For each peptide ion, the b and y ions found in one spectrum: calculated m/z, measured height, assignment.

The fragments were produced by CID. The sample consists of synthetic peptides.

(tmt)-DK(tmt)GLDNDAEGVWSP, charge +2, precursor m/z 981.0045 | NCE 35
345.197	6	b1
608.832	30	b7++
644.351	8	b8++
702.455	2	b2
708.872	25	b9++
737.383	42	b10++
745.352	2	y7
759.477	1	b3
786.917	100	b11++
860.378	1	y8
872.561	5	b4
879.957	52	b12++
923.473	92	b13++
987.588	15	b5
1101.630	2	b6
1216.657	15	b7
1287.694	4	b8
1416.737	5	b9
1473.759	2	b10
1572.827	9	b11
1616.812	4	y13

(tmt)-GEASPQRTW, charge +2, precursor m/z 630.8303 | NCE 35
205.097	4	y1
287.192	9	b1
306.145	11	y2
344.182	4	y5++
387.698	2	y6++
416.234	49	b2
462.246	8	y3
478.262	100	b7++
487.271	49	b3
528.785	45	b8++
574.303	89	b4
590.305	6	y4
671.356	4	b5
687.357	32	y5
774.389	19	y6
799.415	34	b6
845.426	57	y7
974.469	8	y8

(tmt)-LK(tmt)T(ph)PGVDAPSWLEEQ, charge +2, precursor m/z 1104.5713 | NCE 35
343.254	3	b1
405.162	1	y3
518.246	5	y4
625.352	9	b7++
660.870	8	b8++
700.512	16	b2
704.325	13	y5
709.396	4	b9++
752.912	2	b10++
791.357	3	y6
845.952	9	b11++
881.526	11	b3
888.410	47	y7
902.494	24	b12++
933.448	2	y14++
959.447	83	y8
967.015	31	b13++
978.579	6	b4
1031.537	60	b14++
1035.600	9	b5
1074.474	8	y9
1134.669	17	b6
1173.542	3	y10
1230.564	2	y11
1249.696	94	b7
1320.733	34	b8
1327.616	100	y12
1417.786	1	b9
1504.818	2	b10
1508.630	2	y13
1690.897	2	b11
1865.888	1	y14

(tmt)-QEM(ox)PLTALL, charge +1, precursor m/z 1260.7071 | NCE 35
358.229	2	b1
487.271	21	b2
627.408	3	y6
634.307	24	b3
731.360	2	b4
774.443	2	y7
844.444	19	b5
903.486	1	y8
945.491	28	b6
1016.528	58	b7
1129.612	100	b8

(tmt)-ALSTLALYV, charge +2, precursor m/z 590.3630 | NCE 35
281.150	41	y2
394.234	15	y3
715.455	4	b5
786.492	19	b6
899.576	100	b7

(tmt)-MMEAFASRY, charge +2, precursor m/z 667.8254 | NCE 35
322.164	2	y5++
338.182	3	y2
361.211	40	b1
425.214	6	y3
487.724	2	y8++
492.251	28	b2
496.251	11	y4
577.288	97	b8++
621.294	100	b3
643.320	24	y5
692.331	69	b4
714.357	88	y6
839.399	81	b5
843.400	29	y7
910.436	67	b6
974.440	66	y8
997.468	29	b7

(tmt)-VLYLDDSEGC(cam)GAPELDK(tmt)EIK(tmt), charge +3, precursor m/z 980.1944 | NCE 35
329.239	17	b1
376.276	22	y1
442.323	25	b2
488.334	100	y4++
489.360	23	y2
545.847	7	y5++
602.389	29	y6++
605.386	34	b3
618.402	9	y3
666.911	1	y7++
715.437	95	y8++
718.470	24	b4
750.956	19	y9++
779.466	24	y10++
833.497	68	b5
859.482	8	y11++
887.992	73	y12++
948.524	94	b6
952.514	14	y13++
975.660	3	y4
996.030	87	y14++
1035.556	11	b7
1053.543	83	y15++
1090.687	12	y5
1111.057	33	y16++
1161.090	7	b17++
1164.599	25	b8
1167.599	42	y17++
1203.771	8	y6
1221.620	11	b9
1225.612	35	b18++
1249.130	42	y18++
1282.154	22	b19++
1305.672	66	y19++
1332.814	4	y7
1381.651	10	b10
1429.867	48	y8
1438.672	8	b11
1500.904	3	y9
1509.709	35	b12
1557.925	5	y10
1735.805	5	b14
1774.977	2	y12
1848.889	2	b15
1963.916	19	b16

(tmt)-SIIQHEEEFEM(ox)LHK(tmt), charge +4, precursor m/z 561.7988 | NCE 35
257.171	30	y2++
313.713	5	y3++
376.276	70	y1
387.231	10	y4++
404.748	40	b5++
430.286	20	b2
451.752	5	y5++
469.269	90	b6++
513.335	65	y2
533.790	30	b7++
543.370	55	b3
589.807	25	y7++
598.311	20	b8++
605.636	5	y12+++
626.419	10	y3
654.329	55	y8++
671.429	100	b4
718.850	45	y9++
736.367	25	b10++
787.380	20	y10++
809.885	25	b11++
866.427	10	b12++

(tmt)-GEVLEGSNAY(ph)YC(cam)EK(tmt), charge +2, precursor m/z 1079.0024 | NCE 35
376.276	23	y1
416.234	39	b2
505.318	10	y2
515.303	50	b3
628.387	52	b4
665.349	21	y3
700.791	3	y9++
757.429	89	b5
765.313	3	y10++
814.451	23	b6
821.855	3	y11++
828.412	38	y4
871.389	4	y12++
901.483	19	b7
935.910	4	y13++
1015.526	100	b8
1071.442	8	y5
1086.563	12	b9
1142.479	20	y6
1256.522	21	y7
1329.593	16	b10
1343.554	14	y8
1400.575	72	y9
1492.656	10	b11
1529.618	5	y10
1642.702	25	y11
1652.687	5	b12
1741.771	12	y12
1781.729	12	b13
1870.813	1	y13

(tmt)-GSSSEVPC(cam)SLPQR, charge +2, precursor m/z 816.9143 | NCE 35
287.192	4	b1
374.224	6	b2
400.230	17	y3
461.256	7	b3
513.314	8	y4
548.288	11	b4
600.346	8	y5
677.330	93	b5
760.377	4	y6
776.399	96	b6
857.430	100	y7
873.452	2	b7
956.498	45	y8
1033.482	6	b8
1085.541	8	y9
1120.514	15	b9
1172.573	11	y10
1233.598	32	b10
1259.605	10	y11
1346.637	8	y12
1458.710	9	b12

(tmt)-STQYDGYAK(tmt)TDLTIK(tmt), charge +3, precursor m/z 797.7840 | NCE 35
317.202	4	b1
376.276	22	y1
418.250	3	b2
489.360	11	y2
546.308	8	b3
590.407	14	y3
638.916	8	y7++
674.434	8	y8++
703.492	71	y4
709.372	8	b4
736.893	29	b9++
755.966	6	y9++
784.477	100	y10++
787.417	7	b10++
818.518	7	y5
824.399	75	b5
841.990	11	y11++
844.930	94	b11++
881.420	3	b6
901.472	12	b12++
919.566	14	y6
923.522	14	y12++
951.996	21	b13++
987.551	8	y13++
1008.538	10	b14++
1038.075	12	y14++
1044.484	7	b7
1115.521	6	b8
1347.861	1	y8

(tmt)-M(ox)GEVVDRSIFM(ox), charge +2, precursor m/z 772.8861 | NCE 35
313.122	21	y2
377.206	10	b1
516.771	14	b7++
560.287	10	b8++
563.270	21	b3
584.787	28	y10++
616.829	34	b9++
662.338	14	b4
669.339	100	y5
690.363	93	b10++
761.406	7	b5
784.366	10	y6
876.433	90	b6
883.434	14	y7
982.503	28	y8
1111.545	3	y9
1168.567	28	y10
1232.651	7	b9
1379.719	3	b10

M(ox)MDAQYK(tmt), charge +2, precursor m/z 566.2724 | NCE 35
279.083	14	b2
369.721	2	y4++
376.276	76	y1
394.110	24	b3
427.234	7	y5++
465.147	29	b4
492.755	10	y6++
539.339	100	y2
593.206	28	b5
667.398	40	y3
738.435	28	y4
756.269	22	b6
853.462	38	y5